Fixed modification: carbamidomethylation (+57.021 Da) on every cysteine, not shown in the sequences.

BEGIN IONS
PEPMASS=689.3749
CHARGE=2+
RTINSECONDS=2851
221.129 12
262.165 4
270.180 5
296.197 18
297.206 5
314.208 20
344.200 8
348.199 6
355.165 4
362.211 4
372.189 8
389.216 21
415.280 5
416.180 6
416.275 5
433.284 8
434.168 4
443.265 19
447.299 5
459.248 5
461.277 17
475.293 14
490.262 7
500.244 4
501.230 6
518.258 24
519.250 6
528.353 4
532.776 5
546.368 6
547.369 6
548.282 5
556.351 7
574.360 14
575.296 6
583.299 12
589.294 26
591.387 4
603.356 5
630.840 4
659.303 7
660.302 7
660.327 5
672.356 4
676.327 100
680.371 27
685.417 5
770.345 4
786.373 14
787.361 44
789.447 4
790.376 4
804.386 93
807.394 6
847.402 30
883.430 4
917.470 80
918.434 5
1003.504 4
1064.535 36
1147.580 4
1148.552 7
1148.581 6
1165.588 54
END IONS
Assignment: VLTFLQSAENQK (99%)
Modified residues: none; Elemental formula: C61H100N16O20; Precursor error: +3.8 ppm; Matched intensity: 80%; Bond coverage: 8 of 11; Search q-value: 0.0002; Stretches of unproven order: V1-L2, N10-K12
Ions assigned:
- 296.197: b3-H2O
- 314.208: b3
- 344.200: internal LTF-H2O
- 362.211: internal LTF
- 372.189: y3-NH3
- 389.216: y3
- 416.180: internal QSAE
- 433.284: a4
- 443.265: b4-H2O
- 461.277: b4
- 475.293: internal LTFL
- 500.244: y4-H2O
- 501.230: y4-NH3
- 518.258: y4
- 532.776: y9^2
- 546.368: a5
- 556.351: b5-H2O
- 574.360: b5
- 583.299: y10^2
- 589.294: y5
- 659.303: y6-NH3
- 676.327: y6
- 680.371: precursor-H2O^2
- 786.373: y7-H2O
- 787.361: y7-NH3
- 789.447: b7
- 804.386: y7
- 917.470: y8
- 1064.535: y9
- 1147.580: y10-H2O
- 1148.552: y10-NH3
- 1148.581: y10-H2O isotope
- 1165.588: y10

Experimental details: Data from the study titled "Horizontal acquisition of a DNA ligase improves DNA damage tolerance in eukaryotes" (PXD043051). Sampled organism(s): Adineta vaga. Sample conditions: material: whole animal soluble protein extract. Protein cleavage by trypsin. Acquired on timsTOF Pro.